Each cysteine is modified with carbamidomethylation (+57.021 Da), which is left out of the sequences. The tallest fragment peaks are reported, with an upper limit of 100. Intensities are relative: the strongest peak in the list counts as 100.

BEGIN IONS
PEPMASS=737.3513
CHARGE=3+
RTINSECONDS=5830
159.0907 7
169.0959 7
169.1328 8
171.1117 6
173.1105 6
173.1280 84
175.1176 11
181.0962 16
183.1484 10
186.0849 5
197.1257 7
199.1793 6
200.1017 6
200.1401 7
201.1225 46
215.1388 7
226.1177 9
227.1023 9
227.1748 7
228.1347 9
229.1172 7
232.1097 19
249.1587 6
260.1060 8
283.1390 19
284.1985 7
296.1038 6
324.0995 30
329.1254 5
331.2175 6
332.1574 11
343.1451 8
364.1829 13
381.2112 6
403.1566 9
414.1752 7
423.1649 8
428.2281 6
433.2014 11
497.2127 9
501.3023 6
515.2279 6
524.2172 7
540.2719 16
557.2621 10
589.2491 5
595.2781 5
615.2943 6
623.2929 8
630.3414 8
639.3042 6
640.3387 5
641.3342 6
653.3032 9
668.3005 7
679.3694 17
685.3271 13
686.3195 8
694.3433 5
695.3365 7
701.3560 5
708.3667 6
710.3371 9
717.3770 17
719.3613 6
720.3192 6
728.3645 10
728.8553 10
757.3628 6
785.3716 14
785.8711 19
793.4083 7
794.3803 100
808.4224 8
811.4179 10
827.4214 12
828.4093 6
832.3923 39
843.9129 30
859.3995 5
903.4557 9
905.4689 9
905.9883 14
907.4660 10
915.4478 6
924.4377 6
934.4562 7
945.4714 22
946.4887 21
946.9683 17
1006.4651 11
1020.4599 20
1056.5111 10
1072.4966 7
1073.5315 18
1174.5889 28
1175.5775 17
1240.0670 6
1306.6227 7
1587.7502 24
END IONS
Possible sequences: {"SLYCVPANMTQLFQESGHK": "99%"}
PTMs: only the fixed ones
Chemical formula: C96H148N26O30S2
Monoisotopic mass: 2209.0296 Da
Precursor error: +1.1 ppm
Bond coverage: 12 of 18
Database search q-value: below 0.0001
Stretches of unproven order: S1-L2, P6-A7, N8-M9, S16-K19
Explained peaks: y14++ at 794.3803 | a2 at 173.1280 | b2 at 201.1225 | y7 at 832.3923 | y15++ at 843.9129 | int. YC at 324.0995 | y10 at 1174.5889 | y14 at 1587.7502 | y8 at 945.4714 | int. CV-CO at 232.1097 | int. PAN at 283.1390 | y14-NH3++ at 785.8711 | y9 at 1073.5315 | y14-H2O++ at 785.3716 | b3 at 364.1829 | y6 at 685.3271 | y9-NH3 at 1056.5111 | y5 at 557.2621 | y12++ at 710.3371 | int. CV at 260.1060 | int. YCV at 423.1649 | b5 at 623.2929 | int. VP-CO at 169.1328 | y6-NH3 at 668.3005 | int. PA at 169.0959 | int. VP at 197.1257 | b4 at 524.2172 | y4 at 428.2281 | int. YC-CO at 296.1038 | int. PANMT at 515.2279 | int. AN at 186.0849

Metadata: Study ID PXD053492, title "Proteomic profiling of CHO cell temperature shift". Material from Cricetulus griseus was analysed. The sample: strain: CHO-K1 (monoclonal antibody producing); material: cells; medium: SFM-II; treatment: 37 °C (no shift). Digestion was done with trypsin. How were the spectra acquired? On Orbitrap Eclipse, using HCD.